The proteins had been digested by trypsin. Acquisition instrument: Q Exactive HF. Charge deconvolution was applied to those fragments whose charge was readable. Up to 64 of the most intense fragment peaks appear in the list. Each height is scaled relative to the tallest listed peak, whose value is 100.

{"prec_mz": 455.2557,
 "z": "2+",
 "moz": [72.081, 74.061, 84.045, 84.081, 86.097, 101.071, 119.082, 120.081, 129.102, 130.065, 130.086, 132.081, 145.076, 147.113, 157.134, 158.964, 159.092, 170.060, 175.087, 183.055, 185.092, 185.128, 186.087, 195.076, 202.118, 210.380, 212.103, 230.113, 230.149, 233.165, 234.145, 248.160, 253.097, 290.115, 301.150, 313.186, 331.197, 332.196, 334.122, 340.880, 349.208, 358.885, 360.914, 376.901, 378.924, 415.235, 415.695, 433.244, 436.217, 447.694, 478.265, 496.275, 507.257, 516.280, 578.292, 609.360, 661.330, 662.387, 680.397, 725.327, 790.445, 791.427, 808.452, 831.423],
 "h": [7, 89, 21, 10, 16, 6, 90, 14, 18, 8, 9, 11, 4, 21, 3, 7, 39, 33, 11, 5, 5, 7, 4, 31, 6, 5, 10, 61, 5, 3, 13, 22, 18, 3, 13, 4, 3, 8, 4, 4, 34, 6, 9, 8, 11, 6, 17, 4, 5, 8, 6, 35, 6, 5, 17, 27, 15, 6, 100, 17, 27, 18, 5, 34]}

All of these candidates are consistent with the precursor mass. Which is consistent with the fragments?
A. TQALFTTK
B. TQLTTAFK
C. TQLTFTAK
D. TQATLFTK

A, TQALFTTK.

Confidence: confident, 99%
Peak identities: 147.113 -> y1 +K, 248.160 -> y2 +T, 349.208 -> y3 +T, 496.275 -> y4 +F, 609.360 -> y5 +L, 680.397 -> y6 +A, 808.452 -> y7 +Q, 230.113 -> b2 +TQ, 301.150 -> b3 +A, 129.102 -> y1-H2O, 130.086 -> y1-NH3, 230.149 -> y2-H2O, 331.197 -> y3-H2O, 478.265 -> y4-H2O, 662.387 -> y6-H2O, 790.445 -> y7-H2O, 791.427 -> y7-NH3, 212.103 -> b2-H2O, 74.061 -> a1, 202.118 -> a2, 157.134 -> int AL-CO, 185.128 -> int AL, 313.186 -> int QAL, 332.196 -> int ALF, 433.244 -> int ALFT, 84.045 -> Q-NH3 immonium, 84.081 -> K-NH3 immonium, 86.097 -> L/I immonium, 101.071 -> Q immonium, 120.081 -> F immonium